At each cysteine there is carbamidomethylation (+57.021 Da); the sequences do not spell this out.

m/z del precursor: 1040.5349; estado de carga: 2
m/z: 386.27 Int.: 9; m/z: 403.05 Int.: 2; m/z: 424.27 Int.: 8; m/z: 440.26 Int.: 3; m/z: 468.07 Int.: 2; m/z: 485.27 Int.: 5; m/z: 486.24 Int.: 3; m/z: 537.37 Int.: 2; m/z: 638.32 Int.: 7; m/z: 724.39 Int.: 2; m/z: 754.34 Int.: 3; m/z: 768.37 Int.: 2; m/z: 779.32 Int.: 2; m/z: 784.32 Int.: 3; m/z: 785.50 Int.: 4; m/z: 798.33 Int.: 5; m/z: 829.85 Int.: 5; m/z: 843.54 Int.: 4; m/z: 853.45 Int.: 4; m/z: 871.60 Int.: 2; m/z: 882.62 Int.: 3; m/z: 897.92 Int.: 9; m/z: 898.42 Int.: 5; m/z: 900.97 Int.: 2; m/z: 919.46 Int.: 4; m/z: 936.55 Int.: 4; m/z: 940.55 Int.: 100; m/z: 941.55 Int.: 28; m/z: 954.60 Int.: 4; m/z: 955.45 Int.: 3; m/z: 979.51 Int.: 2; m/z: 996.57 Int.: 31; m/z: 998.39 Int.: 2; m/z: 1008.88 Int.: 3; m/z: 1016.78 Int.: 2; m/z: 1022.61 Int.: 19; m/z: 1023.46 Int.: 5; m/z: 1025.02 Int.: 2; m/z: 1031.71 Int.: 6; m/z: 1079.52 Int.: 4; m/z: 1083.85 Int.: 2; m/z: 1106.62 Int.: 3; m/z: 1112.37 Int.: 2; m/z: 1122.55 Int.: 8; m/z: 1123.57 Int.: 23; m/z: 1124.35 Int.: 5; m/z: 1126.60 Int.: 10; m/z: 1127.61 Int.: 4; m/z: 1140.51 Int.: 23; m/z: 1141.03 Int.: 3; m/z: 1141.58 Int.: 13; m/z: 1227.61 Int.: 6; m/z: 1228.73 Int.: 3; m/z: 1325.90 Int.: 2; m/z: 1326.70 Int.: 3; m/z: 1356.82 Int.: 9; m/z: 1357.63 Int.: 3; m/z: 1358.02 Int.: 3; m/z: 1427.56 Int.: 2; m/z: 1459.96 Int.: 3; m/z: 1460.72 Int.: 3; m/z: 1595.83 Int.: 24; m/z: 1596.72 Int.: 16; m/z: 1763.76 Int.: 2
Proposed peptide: VTGNLPAAETWPPSENVGLK, 90%
Calculated mass: 2079.0637 Da; Matched intensity: 59%; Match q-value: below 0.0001; Protein match: Malate dehydrogenase (AB1Y20_004285, A0AB34IXR5); Taxon: Prymnesium parvum; Precursor neutral mass: 2079.055 Da
Assigned peaks: y8 (843.54), y9 (940.55), y10 (1126.60), y11 (1227.61), y12 (1356.82), y15 (1595.83), b5 (485.27), b8 (724.39), b9 (853.45), b10 (954.60), b11 (1140.51), b17 (1763.76), b10-H2O (936.55), b11-H2O (1122.55), b11-NH3 (1123.57), precursor-H2O^2 (1031.71), y9 isotope (941.55), b10 isotope (955.45), y10 isotope (1127.61), y11 isotope (1228.73), y12 isotope (1357.63), y15 isotope (1596.72)

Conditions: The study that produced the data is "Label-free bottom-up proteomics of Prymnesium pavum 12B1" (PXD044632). Species of origin: Prymnesium parvum. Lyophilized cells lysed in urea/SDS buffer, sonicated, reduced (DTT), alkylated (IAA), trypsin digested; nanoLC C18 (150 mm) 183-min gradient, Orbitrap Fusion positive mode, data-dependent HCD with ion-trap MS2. Digestion of the proteins employed trypsin. For these measurements the instrument was Orbitrap Fusion and fragmentation was done by CID. Fragment tolerance: 0.5 m/z.